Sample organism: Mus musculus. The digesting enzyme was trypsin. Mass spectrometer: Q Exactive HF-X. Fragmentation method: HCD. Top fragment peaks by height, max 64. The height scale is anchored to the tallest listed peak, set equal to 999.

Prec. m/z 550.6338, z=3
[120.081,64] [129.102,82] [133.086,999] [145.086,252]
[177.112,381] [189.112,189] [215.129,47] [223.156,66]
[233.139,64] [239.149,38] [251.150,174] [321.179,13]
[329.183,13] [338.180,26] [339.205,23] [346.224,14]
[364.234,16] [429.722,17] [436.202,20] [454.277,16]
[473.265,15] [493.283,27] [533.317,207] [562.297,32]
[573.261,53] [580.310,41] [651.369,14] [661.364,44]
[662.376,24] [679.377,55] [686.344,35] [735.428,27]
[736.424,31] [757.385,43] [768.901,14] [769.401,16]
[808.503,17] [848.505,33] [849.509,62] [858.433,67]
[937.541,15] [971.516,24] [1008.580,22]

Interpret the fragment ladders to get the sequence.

At charge 3+, a precursor m/z of 550.6338 gives a neutral mass of 1648.880 Da.

y series from the C-terminal end, starting value H2O + H+ (19.018):
y? 321.179: +302.161 = an open gap
y? 436.202: +115.023 = D
y? 573.261: +137.059 = H
y? 686.344: +113.083 = L/I
y? 757.385: +71.041 = A
y? 858.433: +101.048 = T
y? 971.516: +113.083 = L/I
From the final y ion to the whole peptide (MH+): 678.37 = an open gap

b ladder (N-terminus first), start = proton (1.007):
b2 251.150: +250.143 = a gap, perhaps H + L/I
b3 364.234: +113.084 = L/I
b4 493.283: +129.049 = E
b5 580.310: +87.027 = S
b6 679.377: +99.067 = V

Putting the steps together: [250.143 Da]LESVLTALHD[302.161 Da]. This is not a full sequence. L is written for L/I.

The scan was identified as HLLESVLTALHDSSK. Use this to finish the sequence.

Gap 250.143 -> HL (250.143)
Gap 302.161 -> SSK (302.159)
The peptide's calculated mass is 1648.878 Da.

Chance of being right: 0.99
Assigned peaks:
- y1-H2O, 129.102
- a2, 223.156
- b2-H2O, 233.139
- b2, 251.150
- y3, 321.179
- b3-H2O, 346.224
- b3, 364.234
- y8++, 429.722
- y4, 436.202
- b4, 493.283
- b5-H2O, 562.297
- y5, 573.261
- b5, 580.310
- b6-H2O, 661.364
- b6, 679.377
- y6, 686.344
- y7, 757.385
- y8, 858.433
- y9, 971.516